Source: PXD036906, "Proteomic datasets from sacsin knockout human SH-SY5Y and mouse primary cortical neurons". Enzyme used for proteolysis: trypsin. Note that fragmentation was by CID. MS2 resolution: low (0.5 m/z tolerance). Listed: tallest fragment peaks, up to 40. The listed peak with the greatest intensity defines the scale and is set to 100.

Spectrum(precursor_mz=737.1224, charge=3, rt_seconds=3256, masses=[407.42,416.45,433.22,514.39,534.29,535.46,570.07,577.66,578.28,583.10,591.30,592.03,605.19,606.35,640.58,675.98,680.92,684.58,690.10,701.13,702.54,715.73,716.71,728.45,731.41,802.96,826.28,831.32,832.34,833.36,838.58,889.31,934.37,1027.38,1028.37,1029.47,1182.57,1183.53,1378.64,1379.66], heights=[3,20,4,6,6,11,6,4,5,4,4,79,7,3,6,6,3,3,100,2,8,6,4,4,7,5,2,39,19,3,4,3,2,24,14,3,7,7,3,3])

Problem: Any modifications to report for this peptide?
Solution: Yes, record a TMT 6/10/11-plex tag on the N-terminus, a TMT 6/10/11-plex tag on K2 and a TMT 6/10/11-plex tag on K15.

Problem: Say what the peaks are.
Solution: 433.22: y2 | 534.29: y3 | 605.19: y4 | 831.32: y6 | 416.45: y6²⁺ | 1027.38: y8 | 514.39: y8²⁺ | 934.37: y14²⁺ | 535.46: b6²⁺ | 1182.57: b7 | 592.03: b7²⁺ | 1378.64: b9 | 690.10: b9²⁺ | 802.96: b11²⁺ | 838.58: b12²⁺ | 680.92: b9-H2O²⁺ | 606.35: y4 isotope | 832.34: y6 isotope | 1028.37: y8 isotope | 1379.66: b9 isotope

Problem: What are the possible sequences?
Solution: [TMT6plex]-LK[TMT6plex]PGNTLPVPEATGK[TMT6plex] (0.99)

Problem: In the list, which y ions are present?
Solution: y2, y3, y4, y6, y8 and y14.

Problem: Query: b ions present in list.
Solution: b6, b7, b9, b11 and b12.

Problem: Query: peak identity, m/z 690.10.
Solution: It is b9²⁺ at m/z 690.10: the first 9 residues (LKPGNTLPV), charge 2+.